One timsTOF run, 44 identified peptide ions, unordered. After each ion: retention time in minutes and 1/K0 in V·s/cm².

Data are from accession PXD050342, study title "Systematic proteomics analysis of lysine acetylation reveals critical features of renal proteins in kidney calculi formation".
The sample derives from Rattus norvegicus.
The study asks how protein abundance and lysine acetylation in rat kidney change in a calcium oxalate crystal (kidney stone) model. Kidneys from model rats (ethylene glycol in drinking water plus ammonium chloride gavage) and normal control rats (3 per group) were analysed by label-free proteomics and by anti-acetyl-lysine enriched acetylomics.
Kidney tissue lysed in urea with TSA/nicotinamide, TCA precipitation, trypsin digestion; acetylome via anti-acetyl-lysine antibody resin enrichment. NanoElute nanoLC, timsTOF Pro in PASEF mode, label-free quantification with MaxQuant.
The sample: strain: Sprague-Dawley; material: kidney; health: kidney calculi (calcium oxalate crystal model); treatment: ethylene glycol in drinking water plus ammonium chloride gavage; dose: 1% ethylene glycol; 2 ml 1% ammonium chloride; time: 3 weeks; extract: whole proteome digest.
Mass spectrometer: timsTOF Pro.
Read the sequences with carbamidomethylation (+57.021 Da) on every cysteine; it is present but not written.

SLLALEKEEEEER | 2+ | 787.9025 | 34.2 min | 1.121
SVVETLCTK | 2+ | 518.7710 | 22.5 min | 0.865
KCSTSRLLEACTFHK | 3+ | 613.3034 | 18.5 min | 0.903
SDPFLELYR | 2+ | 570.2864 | 62.7 min | 0.905
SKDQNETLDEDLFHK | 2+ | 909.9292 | 31.9 min | 1.130
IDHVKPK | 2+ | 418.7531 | 6.2 min | 0.815
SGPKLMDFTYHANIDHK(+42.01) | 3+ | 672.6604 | 48.0 min | 0.883
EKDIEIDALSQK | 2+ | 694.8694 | 30.5 min | 0.997
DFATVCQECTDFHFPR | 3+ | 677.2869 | 58.3 min | 0.920
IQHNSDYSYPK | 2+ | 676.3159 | 10.2 min | 1.013
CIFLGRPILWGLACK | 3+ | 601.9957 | 78.4 min | 0.900
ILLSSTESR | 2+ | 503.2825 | 28.0 min | 0.878
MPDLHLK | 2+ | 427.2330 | 28.5 min | 0.815
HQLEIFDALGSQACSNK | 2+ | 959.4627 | 56.0 min | 1.158
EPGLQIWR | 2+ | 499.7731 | 50.2 min | 0.851
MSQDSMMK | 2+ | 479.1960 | 11.6 min | 0.825
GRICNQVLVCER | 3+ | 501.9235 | 20.5 min | 0.809
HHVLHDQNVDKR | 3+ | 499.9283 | 6.3 min | 0.816
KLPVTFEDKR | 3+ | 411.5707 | 20.4 min | 0.758
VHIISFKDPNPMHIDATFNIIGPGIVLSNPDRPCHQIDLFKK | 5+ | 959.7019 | 77.8 min | 1.151
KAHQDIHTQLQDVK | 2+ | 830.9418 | 9.3 min | 1.095
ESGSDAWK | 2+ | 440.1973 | 9.9 min | 0.794
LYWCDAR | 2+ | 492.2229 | 32.1 min | 0.869
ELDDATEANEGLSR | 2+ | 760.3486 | 21.9 min | 1.021
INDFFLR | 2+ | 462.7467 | 54.0 min | 0.826
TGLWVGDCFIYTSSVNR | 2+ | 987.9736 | 75.3 min | 1.198
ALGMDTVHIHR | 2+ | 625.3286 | 23.7 min | 0.964
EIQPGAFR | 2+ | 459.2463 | 23.9 min | 0.811
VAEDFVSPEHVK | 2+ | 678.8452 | 25.6 min | 0.991
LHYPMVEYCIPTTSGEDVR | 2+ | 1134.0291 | 57.1 min | 1.260
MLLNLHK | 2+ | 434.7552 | 28.2 min | 0.808
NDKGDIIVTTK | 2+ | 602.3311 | 14.3 min | 0.963
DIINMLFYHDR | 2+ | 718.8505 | 77.9 min | 1.035
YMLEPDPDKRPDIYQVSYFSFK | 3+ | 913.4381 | 70.9 min | 1.004
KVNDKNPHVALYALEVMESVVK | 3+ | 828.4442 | 77.9 min | 0.993
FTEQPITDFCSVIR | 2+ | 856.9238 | 69.1 min | 1.116
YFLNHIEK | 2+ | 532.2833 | 26.0 min | 0.915
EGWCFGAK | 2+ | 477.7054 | 35.9 min | 0.825
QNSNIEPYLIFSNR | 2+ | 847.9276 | 67.0 min | 1.099
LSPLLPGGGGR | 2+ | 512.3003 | 38.9 min | 0.860
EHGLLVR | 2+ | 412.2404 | 14.3 min | 0.806
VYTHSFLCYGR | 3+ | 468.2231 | 35.1 min | 0.798
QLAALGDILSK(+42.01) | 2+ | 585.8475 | 48.7 min | 0.921
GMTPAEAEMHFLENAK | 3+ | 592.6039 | 57.6 min | 0.898